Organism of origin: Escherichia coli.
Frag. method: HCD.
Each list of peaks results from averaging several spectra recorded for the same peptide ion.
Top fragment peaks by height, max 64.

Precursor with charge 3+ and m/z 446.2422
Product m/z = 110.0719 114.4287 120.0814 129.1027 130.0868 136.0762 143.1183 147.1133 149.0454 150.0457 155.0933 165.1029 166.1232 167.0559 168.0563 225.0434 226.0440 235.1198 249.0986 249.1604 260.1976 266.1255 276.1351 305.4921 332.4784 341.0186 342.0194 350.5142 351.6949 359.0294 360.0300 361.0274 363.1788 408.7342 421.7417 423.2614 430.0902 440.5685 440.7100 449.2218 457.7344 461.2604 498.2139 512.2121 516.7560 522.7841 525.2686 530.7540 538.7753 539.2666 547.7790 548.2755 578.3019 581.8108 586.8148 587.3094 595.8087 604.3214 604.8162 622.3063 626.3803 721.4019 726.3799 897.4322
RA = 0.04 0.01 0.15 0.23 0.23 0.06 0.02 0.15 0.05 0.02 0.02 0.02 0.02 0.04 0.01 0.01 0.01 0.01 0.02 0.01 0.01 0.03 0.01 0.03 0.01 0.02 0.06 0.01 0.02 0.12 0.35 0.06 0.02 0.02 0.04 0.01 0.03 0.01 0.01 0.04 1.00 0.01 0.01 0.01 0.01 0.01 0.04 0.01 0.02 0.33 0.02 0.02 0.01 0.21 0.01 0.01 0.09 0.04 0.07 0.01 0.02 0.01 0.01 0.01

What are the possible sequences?
#1 FQNRRPDYIK (confidence 0.99)

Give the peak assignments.
120.08: imm F
129.10: y(1)-H2O
130.09: y(1)-NH3
136.08: imm Y
147.11: y(1)
260.20: y(2)
276.14: b(2)
351.69: b(5)^2+
423.26: y(3)
440.57: p-NH3^3+
449.22: b(7)-NH3^2+
457.73: b(7)^2+
522.78: y(8)-NH3^2+
530.75: b(8)-NH3^2+
539.27: b(8)^2+
595.81: b(9)^2+
897.43: b(7)-NH3

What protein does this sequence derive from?
Superoxide dismutase [Mn] (sodA, P00448), residues 178 to 187.

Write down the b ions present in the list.
b2, b5, b7, b8 and b9.